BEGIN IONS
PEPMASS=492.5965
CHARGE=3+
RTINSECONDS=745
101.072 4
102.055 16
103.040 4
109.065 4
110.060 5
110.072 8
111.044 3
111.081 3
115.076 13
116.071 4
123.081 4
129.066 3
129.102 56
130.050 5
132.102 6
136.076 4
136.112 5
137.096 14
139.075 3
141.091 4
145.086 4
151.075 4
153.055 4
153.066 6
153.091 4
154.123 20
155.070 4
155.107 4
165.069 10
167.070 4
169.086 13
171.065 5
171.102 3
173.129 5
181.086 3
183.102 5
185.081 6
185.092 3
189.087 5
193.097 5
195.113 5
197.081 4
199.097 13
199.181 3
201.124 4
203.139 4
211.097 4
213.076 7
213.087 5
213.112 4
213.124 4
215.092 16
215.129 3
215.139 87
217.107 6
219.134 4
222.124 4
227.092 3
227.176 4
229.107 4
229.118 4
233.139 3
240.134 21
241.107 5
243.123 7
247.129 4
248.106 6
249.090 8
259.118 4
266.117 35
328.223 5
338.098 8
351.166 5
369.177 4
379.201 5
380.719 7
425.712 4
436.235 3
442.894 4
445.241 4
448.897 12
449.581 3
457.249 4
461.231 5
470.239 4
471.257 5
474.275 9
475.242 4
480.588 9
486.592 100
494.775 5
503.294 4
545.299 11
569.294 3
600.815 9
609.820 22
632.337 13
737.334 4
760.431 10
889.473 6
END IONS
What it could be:
1) EKETVEKERQSI [near certain, 99%]
Chemical formula: C61H106N18O24
Theoretical neutral mass: 1474.7627 Da
Explained intensity: 30%
Bond coverage: 10 of 11
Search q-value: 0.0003
Taxon: Mus musculus
Stretches of unproven order: R9-Q10
Fragment annotation:
101.072 → Q immonium
102.055 → a1+
132.102 → y1+
185.092 → b3-H2O++
201.124 → y2-H2O+
219.134 → y2+
240.134 → b2-H2O+
369.177 → b3-H2O+
380.719 → y6++
436.235 → y7-H2O++
445.241 → y7++
449.581 → y11+++
486.592 → p-H2O+++
494.775 → y8++
503.294 → y4+
545.299 → y9++
569.294 → b5-H2O+
600.815 → y10-H2O++
609.820 → y10++
632.337 → y5+
760.431 → y6+
889.473 → y7+

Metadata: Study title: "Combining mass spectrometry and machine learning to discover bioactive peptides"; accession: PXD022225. The sample under study is from Mus musculus. Experimental condition: material: brain; strain: C57BL/KS; genotype: Lepr db/+; health: lean control; time: age 15 weeks. Take into account that no protease digestion was applied to these peptides. Fragmentation mode: HCD.